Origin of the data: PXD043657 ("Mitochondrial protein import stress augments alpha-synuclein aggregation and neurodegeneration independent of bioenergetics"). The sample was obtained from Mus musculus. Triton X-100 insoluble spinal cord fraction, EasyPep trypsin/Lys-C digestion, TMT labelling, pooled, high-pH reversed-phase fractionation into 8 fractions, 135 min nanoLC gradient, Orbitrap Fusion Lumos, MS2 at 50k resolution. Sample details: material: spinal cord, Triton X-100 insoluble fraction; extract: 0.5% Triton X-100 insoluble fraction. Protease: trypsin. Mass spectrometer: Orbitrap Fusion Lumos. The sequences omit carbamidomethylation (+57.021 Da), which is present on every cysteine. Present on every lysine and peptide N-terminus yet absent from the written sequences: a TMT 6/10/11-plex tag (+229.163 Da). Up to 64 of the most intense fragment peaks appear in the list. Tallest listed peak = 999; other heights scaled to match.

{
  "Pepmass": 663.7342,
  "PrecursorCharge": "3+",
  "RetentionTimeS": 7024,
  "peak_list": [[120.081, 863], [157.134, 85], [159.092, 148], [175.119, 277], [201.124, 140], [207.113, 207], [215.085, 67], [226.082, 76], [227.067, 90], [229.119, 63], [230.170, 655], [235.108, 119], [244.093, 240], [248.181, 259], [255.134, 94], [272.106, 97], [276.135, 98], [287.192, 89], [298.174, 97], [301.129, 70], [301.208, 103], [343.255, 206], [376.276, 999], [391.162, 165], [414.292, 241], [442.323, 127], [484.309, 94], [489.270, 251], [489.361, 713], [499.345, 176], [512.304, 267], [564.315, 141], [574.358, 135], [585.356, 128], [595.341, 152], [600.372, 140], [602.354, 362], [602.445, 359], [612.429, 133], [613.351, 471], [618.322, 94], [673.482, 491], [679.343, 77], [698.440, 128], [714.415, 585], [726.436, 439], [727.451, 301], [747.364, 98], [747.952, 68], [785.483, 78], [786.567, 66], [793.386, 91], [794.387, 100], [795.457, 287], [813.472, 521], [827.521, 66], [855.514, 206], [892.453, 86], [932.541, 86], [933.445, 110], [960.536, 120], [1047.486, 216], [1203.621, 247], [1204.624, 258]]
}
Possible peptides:
- GPQTLSFQDIALLK (0.99)
Theoretical neutral mass: 1988.1712 Da
Share of listed intensity explained: 60%
Bonds covered: 11 of 13
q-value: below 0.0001
Species: Mus musculus
Neutral mass: 1988.181 Da
Order taken from the database: P2-Q3, Q8-D9
Matched peaks: 376.276 [y1], 489.361 [y2], 602.445 [y3], 673.482 [y4], 786.567 [y5], 287.192 [b1], 512.304 [b3], 613.351 [b4], 726.436 [b5], 813.472 [b6], 960.536 [b7], 1203.621 [b9], 595.341 [b4-H2O], 795.457 [b6-H2O], 484.309 [a3], 585.356 [a4], 698.440 [a5], 932.541 [a7], 201.124 [internal-LS], 207.113 [internal-SF-CO], 229.119 [internal-DI], 235.108 [internal-SF], 244.093 [internal-QD], 276.135 [internal-FQ], 391.162 [internal-FQD], 120.081 [imm. F], 230.170 [whole tag], 1204.624 [b9+i]